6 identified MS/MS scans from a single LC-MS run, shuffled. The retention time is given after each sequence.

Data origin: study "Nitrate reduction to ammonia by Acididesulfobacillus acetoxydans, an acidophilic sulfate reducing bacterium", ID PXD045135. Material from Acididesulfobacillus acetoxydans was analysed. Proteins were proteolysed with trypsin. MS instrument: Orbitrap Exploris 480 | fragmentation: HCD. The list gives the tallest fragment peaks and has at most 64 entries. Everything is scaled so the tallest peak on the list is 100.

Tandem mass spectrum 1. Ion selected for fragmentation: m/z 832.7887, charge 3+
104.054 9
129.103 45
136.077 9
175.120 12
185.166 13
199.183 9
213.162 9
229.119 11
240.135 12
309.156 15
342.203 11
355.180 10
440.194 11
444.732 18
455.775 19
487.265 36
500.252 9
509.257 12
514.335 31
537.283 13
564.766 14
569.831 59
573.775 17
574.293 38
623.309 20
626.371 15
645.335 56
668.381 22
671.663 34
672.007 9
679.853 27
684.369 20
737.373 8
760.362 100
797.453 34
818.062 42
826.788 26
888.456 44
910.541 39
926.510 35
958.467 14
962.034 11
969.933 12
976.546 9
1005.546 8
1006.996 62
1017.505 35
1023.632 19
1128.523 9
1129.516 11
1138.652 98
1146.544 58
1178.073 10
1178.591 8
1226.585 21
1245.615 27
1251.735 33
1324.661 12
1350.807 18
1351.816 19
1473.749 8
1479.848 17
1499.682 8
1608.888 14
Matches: {"IIRDGEILLDIVEEKDASPSQR": "99%"}
Peak annotations:
mz,ion
760.362,y7
1138.652,b10
569.831,b10++
1146.544,y10
645.335,y6
888.456,y8
910.541,b8
574.293,y5
487.265,y4
1017.505,y9
926.510,b16++
797.453,b7
1251.735,b11
679.853,y12++
1245.615,y11
826.788,precursor-H2O+++
623.309,y11++
684.369,b6
1023.632,b9
455.775,b8++
1351.816,b12 13C
444.732,y8++
1350.807,b12
573.775,y10++
1479.848,b13
626.371,b11++
564.766,y10-H2O++
1608.888,b14
185.166,int(IV-CO)
509.257,y9++
175.120,y1
962.034,b17++
1129.516,y10-NH3
342.203,int(LLD)
229.119,int(LD)
1128.523,y10-H2O
213.162,int(IV)
500.252,y9-H2O++
199.183,a2
1005.546,b18++
737.373,y13++
RT: 32.3 min

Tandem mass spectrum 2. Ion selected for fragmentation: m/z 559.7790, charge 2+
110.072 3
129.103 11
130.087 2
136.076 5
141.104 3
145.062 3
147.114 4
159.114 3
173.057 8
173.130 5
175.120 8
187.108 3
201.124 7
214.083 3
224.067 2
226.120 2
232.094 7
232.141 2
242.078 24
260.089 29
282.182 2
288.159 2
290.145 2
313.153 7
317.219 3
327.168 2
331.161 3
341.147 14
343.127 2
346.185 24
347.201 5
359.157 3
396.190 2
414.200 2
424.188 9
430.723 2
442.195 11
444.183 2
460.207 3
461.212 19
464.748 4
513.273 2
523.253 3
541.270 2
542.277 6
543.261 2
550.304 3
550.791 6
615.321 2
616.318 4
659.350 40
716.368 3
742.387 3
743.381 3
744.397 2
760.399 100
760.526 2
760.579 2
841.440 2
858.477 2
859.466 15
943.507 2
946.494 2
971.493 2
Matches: {"DGSVTVVDNGR": "99%"}
Peak annotations:
mz,ion
760.399,y7
659.350,y6
260.089,b3
242.078,b3-H2O
346.185,y3
461.212,y4
859.466,y8
341.147,b4-H2O
442.195,b5-H2O
173.057,b2
175.120,y1
201.124,int(VT)
232.094,a3
173.130,int(VT-CO)
464.748,y9-H2O++
159.114,int(SV-CO)
331.161,a4
460.207,b5
187.108,int(SV)
742.387,y7-H2O
145.062,a2
359.157,b4
946.494,y9
232.141,y2
288.159,int(SVT)
444.183,y4-NH3
RT: 9.4 min

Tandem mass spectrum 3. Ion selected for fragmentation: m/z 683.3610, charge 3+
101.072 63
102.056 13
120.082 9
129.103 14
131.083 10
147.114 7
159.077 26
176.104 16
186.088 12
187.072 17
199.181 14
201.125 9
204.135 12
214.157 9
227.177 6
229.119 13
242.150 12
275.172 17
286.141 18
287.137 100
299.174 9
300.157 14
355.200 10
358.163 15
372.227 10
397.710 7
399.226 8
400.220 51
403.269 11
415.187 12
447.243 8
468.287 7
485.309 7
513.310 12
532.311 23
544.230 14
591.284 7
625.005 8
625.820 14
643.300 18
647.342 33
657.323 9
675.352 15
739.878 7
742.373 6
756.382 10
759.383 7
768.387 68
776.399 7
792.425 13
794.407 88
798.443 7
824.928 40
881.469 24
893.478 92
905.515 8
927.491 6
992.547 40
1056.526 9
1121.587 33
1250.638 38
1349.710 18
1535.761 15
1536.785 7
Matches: {"TGQLIGEVEEVVFDEKAGK": "99%"}
Peak annotations:
mz,ion
287.137,b3
893.478,y8
794.407,y7
768.387,y14++
101.072,imm Q
400.220,b4
992.547,y9
824.928,y15++
1250.638,y11
1121.587,y10
647.342,y6
159.077,b2
881.469,y16++
532.311,y5
286.141,int(GEV)
1349.710,y12
187.072,int(GE)
275.172,y3
675.352,y12++
358.163,int(EVE)
1535.761,y14
625.820,y11++
129.103,y1-H2O
300.157,int(IGE)
199.181,int(LI-CO)
102.056,imm E
229.119,int(EV)
186.088,int(GQ)
242.150,int(QL)
513.310,b5
204.135,y2
415.187,int(GEVE)
403.269,y4
372.227,a4
131.083,a2
299.174,int(GQL)
1056.526,b10
120.082,imm F
201.125,int(EV-CO)
214.157,int(QL-CO)
447.243,y8++
399.226,int(IGEV)
798.443,b8
776.399,y7-H2O
759.383,y14-H2O++
397.710,y7++
739.878,y13++
147.114,y1
485.309,a5
227.177,int(LI)
927.491,b9
RT: 38.7 min

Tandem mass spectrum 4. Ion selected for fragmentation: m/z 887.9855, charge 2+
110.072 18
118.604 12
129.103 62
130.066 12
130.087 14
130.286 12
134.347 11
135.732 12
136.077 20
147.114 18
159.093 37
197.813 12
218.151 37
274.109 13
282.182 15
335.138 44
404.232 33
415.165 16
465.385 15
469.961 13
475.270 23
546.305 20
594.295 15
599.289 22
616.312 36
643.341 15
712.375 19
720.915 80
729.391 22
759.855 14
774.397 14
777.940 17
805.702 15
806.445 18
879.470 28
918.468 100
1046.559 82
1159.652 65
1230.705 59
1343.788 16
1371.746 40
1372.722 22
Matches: {"YGNPLALKGSEVAAWAK": "99%"}
Peak annotations:
mz,ion
918.468,y9
1046.559,y10
720.915,y14++
1159.652,y11
129.103,y1-H2O
1230.705,y12
335.138,b3
1371.746,b14
218.151,y2
159.093,imm W
616.312,b6
404.232,y3
879.470,precursor-NH3++
475.270,y4
599.289,b6-NH3
729.391,b7
136.077,imm Y
546.305,y5
712.375,b7-NH3
147.114,y1
806.445,y16++
777.940,y15++
415.165,b4-NH3
1343.788,y13
282.182,int(PLA)
130.087,y1-NH3
RT: 27.3 min

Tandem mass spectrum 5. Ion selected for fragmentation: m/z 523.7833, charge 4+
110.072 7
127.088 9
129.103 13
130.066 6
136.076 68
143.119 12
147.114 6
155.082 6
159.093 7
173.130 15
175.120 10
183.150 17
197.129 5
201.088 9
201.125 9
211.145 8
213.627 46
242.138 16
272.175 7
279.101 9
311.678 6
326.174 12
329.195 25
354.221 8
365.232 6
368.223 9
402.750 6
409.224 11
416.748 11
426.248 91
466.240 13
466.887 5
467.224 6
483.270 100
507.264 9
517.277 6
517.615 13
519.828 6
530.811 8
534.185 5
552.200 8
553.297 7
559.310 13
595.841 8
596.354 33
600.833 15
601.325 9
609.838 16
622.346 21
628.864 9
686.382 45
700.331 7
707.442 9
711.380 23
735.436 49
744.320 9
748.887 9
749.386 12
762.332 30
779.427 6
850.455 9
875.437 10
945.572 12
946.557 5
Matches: {"KVHAWIPIDGTYDLGPGPR": "99%"}
Peak annotations:
mz,ion
483.270,y5
426.248,y4
136.076,imm Y
735.436,b6
213.627,y4++
596.354,y6
329.195,y3
711.380,y7
622.346,b5
242.138,y5++
609.838,b11++
600.833,b11-H2O++
466.240,y5-NH3
559.310,b10++
749.386,b13++ 13C
326.174,int(PID)
945.572,b8
416.748,b7++
409.224,y4-NH3
175.120,y1
601.325,b11-NH3++
707.442,a6
127.088,int(GP-CO)
748.887,b13++
279.101,int(YD)
368.223,b6++
211.145,b2-NH3
272.175,y2
110.072,imm H
159.093,imm W
311.678,b5++
365.232,b3
155.082,int(GP)
RT: 28.3 min

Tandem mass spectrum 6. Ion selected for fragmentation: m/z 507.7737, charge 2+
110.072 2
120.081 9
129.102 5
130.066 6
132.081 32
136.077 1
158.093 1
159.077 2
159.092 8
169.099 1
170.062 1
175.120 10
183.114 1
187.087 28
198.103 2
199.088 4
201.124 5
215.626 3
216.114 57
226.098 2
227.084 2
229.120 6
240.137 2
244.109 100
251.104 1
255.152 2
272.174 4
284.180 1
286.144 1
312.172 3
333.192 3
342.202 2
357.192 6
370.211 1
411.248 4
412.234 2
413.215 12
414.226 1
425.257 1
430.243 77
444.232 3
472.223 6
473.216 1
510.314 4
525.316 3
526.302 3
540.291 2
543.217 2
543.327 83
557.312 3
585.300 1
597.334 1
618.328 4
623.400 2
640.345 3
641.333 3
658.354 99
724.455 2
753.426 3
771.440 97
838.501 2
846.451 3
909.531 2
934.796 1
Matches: {"GWLDLPASR": "99%"}
Peak annotations:
mz,ion
244.109,b2
658.354,y6
771.440,y7
543.327,y5
430.243,y4
216.114,a2
413.215,y4-NH3
175.120,y1
159.092,imm W
229.120,int(LD)
472.223,b4
357.192,b3
201.124,int(LD-CO)
526.302,y5-NH3
640.345,y6-H2O
525.316,y5-H2O
641.333,y6-NH3
215.626,y4++
753.426,y7-H2O
333.192,y3
412.234,y4-H2O
226.098,b2-H2O
342.202,int(LDL)
159.077,int(AS)
158.093,y1-NH3
169.099,int(PA)
RT: 29.1 min